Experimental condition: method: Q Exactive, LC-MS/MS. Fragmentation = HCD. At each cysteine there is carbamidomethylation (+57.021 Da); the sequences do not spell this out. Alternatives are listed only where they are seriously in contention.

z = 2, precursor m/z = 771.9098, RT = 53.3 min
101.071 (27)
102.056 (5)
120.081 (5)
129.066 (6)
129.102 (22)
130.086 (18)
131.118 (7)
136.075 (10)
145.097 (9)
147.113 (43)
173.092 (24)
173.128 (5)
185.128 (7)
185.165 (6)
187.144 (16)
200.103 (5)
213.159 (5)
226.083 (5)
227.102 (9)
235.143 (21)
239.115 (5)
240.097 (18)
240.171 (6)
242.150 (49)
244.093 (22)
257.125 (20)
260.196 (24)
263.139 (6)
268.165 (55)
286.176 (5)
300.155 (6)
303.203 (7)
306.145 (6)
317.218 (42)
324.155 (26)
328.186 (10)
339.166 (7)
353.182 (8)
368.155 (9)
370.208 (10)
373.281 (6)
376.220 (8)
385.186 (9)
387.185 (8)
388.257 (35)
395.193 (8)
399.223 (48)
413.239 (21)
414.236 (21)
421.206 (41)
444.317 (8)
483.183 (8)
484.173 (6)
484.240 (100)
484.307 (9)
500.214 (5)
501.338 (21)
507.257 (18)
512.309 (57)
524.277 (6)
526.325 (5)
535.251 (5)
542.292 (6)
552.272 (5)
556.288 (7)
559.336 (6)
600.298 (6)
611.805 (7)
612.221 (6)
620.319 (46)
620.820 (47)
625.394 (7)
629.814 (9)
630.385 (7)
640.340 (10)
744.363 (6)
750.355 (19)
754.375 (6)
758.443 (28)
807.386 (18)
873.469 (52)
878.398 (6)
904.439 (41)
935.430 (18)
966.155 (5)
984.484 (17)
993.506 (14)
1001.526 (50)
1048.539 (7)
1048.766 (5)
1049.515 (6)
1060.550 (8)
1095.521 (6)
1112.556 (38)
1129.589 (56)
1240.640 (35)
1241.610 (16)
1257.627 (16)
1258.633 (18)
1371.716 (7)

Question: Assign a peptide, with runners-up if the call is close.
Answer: ATIQQQDQELAGLK
Confidence: 99%

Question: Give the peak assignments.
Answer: 1129.589 is y10, 268.165 is b3-H2O, 873.469 is y8, 1001.526 is y9, 242.150 is internal IQ, 620.820 is y11-NH3++, 620.319 is y11-H2O++, 147.113 is y1, 317.218 is y3, 1112.556 is y10-NH3, 388.257 is y4, 758.443 is y7, 101.071 is immonium Q, 260.196 is y2, 173.092 is b2, 244.093 is internal QD, 129.102 is y1-H2O, 501.338 is y5, 414.236 is b4, 257.125 is internal QQ, 1258.633 is y11 isotope, 130.086 is y1-NH3, 984.484 is y9-NH3, 1257.627 is y11, 370.208 is internal IQQ, 484.307 is y5-NH3, 145.097 is a2, 385.186 is internal QQQ, 185.128 is internal LA, 630.385 is y6, 556.288 is y10-H2O++, 542.292 is b5, 524.277 is b5-H2O, 129.066 is internal AG, 286.176 is b3, 500.214 is internal QQQD, 102.056 is immonium E

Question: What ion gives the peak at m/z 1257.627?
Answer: The peak at m/z 1257.627 is assigned to y11, which represents the last 11 residues (QQQDQELAGLK), charge 1+.

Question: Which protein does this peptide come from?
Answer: Nuclear mitotic apparatus protein 1 (NUMA1, Q14980), residues 512 to 525.

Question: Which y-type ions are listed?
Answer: y1, y2, y3, y4, y5, y6, y7, y8, y9, y10 and y11.

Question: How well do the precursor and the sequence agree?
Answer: From the calculated m/z, 771.9097, an error of +0.1 ppm follows.